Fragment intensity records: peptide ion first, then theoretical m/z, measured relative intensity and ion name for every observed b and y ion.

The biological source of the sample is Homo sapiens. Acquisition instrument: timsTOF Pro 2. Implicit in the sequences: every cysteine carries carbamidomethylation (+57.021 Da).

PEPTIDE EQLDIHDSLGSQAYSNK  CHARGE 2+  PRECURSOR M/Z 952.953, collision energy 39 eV
- {599.304, 999} b5
- {938.421, 734} b8
- {582.288, 686} y5
- {736.362, 686} b6
- {1054.516, 662} y10
- {851.389, 554} b7
- {797.379, 530} y7
- {967.484, 313} y9
- {854.400, 277} y8
- {1169.543, 253} y11
- {1195.559, 253} b11
- {1051.505, 241} b9
- {1306.602, 241} y12
- {1534.713, 241} y14

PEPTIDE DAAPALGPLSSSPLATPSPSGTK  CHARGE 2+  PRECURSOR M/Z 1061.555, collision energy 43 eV
- {355.161, 999} b4
- {426.198, 917} b5
- {539.282, 865} b6
- {596.304, 741} b7
- {489.267, 731} y5
- {673.352, 690} y7
- {1348.711, 679} b15
- {1142.605, 587} y12
- {806.441, 463} b9
- {774.399, 443} y8
- {845.436, 433} y9
- {1055.573, 422} y11
- {1449.758, 412} b16
- {980.505, 402} b11
- {1526.806, 268} y16
- {1067.537, 258} b12
- {893.473, 227} b10
- {1316.669, 206} y14
- {1229.637, 103} y13
- {1583.828, 103} y17

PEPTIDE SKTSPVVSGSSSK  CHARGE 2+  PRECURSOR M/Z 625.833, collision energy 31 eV
- {847.452, 999} y9
- {216.134, 484} b2
- {1035.532, 445} y11
- {465.230, 439} y5
- {934.484, 395} y10
- {317.182, 382} b3
- {404.214, 369} b4
- {699.404, 369} b7
- {501.267, 350} b5
- {1017.521, 350} b11
- {552.262, 204} y6
- {651.331, 204} y7
- {750.399, 76} y8

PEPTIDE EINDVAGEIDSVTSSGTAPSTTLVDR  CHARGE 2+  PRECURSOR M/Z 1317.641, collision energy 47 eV
- {828.373, 999} b8
- {642.309, 876} b6
- {888.479, 876} y8
- {502.298, 859} y4
- {571.272, 789} b5
- {1117.585, 666} y11
- {290.146, 438} y2
- {959.516, 421} y9
- {1392.697, 403} y14
- {1242.585, 368} b12
- {941.457, 350} b9
- {1291.649, 350} y13

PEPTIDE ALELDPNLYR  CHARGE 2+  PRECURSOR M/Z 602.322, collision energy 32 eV
- {662.362, 999} y5
- {777.389, 519} y6
- {1019.516, 442} y8
- {890.473, 430} y7
- {565.309, 92} y4
- {542.282, 77} b5
- {314.171, 77} b3
- {338.182, 74} y2
- {427.255, 56} b4
- {451.266, 42} y3
- {866.462, 37} b8
- {1132.600, 23} y9
- {1029.525, 20} b9
- {639.335, 18} b6

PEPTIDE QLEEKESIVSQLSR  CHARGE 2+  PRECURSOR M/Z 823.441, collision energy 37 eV
- {889.510, 999} y8
- {689.394, 981} y6
- {1146.648, 718} y10
- {242.150, 699} b2
- {371.193, 545} b3
- {1018.553, 527} y9
- {1275.690, 527} y11
- {802.478, 500} y7
- {1143.589, 500} b10
- {1271.648, 500} b11
- {590.326, 481} y5
- {1404.733, 481} y12
- {844.405, 454} b7
- {957.489, 236} b8
- {757.373, 118} b6
- {1056.557, 118} b9

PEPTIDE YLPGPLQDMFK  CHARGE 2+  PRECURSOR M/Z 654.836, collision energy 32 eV
- {935.466, 999} y8
- {1032.518, 779} y9
- {294.181, 533} y2
- {425.222, 533} y3
- {374.207, 474} b3
- {781.391, 457} y6
- {277.155, 423} b2
- {540.249, 229} y4
- {878.444, 195} y7

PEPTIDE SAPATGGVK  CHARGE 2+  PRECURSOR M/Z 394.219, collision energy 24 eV
- {629.362, 999} y7
- {532.309, 803} y6
- {360.224, 396} y4
- {461.272, 305} y5
- {303.203, 193} y3
- {641.325, 167} b8

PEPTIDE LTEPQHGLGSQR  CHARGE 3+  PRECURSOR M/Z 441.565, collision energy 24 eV
- {605.302, 999} y11^2
- {490.257, 430} y9^2
- {377.701, 370} y7^2
- {554.778, 335} y10^2
- {754.395, 289} y7
- {560.315, 234} y5
- {390.210, 188} y3
- {441.731, 167} y8^2
- {617.337, 150} y6
- {882.454, 139} y8
- {706.352, 64} b6
- {1020.511, 58} b10
- {447.231, 32} y4
- {979.507, 32} y9

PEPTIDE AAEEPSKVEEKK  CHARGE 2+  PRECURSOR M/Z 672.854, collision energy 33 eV
- {272.124, 999} b3
- {1198.595, 924} b11
- {1073.584, 895} y9
- {401.167, 879} b4
- {498.219, 745} b5
- {404.250, 731} y3
- {944.541, 716} y8
- {1202.626, 432} y10
- {760.456, 418} y6
- {941.457, 418} b9
- {1070.500, 149} b10

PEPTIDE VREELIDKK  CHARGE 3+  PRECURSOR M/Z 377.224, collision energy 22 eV
- {627.346, 999} b5
- {503.319, 858} y4
- {514.262, 535} b4
- {390.235, 512} y3
- {256.177, 249} b2
- {257.635, 207} b4^2
- {385.219, 204} b3
- {308.705, 195} y5^2
- {314.177, 184} b5^2
- {275.208, 181} y2
- {616.403, 156} y5
- {492.280, 153} b8^2
- {740.430, 150} b6
- {252.163, 144} y4^2
- {855.457, 65} b7

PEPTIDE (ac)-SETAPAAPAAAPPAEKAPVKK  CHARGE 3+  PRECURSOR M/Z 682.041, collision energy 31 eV
- {807.472, 999} y17^2
- {687.909, 238} y14^2
- {842.991, 147} y18^2
- {723.427, 125} y15^2
- {1064.646, 112} y10
- {431.177, 102} b4
- {532.827, 94} y10^2
- {360.140, 92} b3
- {967.594, 68} y9
- {471.329, 59} y4
- {599.267, 56} b6
- {893.515, 55} y19^2
- {758.946, 52} y16^2
- {259.092, 47} b2
- {870.541, 42} y8
- {568.345, 34} y11^2
- {1135.683, 30} y11
- {639.382, 30} y13^2
- {400.255, 28} y7^2
- {603.864, 23} y12^2
- {484.300, 22} y9^2
- {528.230, 22} b5
- {1206.720, 22} y12
- {275.208, 21} y2
- {1277.758, 19} y13
- {958.036, 19} y20^2
- {909.431, 16} b10
- {1374.810, 13} y14
- {670.304, 11} b7
- {670.461, 9} y6
- {1445.848, 9} y15
- {799.504, 5} y7
- {542.366, 4} y5

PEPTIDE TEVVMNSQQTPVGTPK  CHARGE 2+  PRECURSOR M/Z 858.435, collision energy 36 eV
- {231.098, 999} b2
- {889.408, 971} b8
- {330.166, 816} b3
- {429.234, 802} b4
- {598.356, 689} y6
- {501.303, 605} y5
- {1118.515, 605} b10
- {560.275, 549} b5
- {827.462, 520} y8
- {1042.553, 408} y10
- {955.521, 394} y9
- {674.318, 380} b6
- {402.235, 281} y4
- {1156.596, 155} y11
- {1287.636, 155} y12
- {1386.705, 155} y13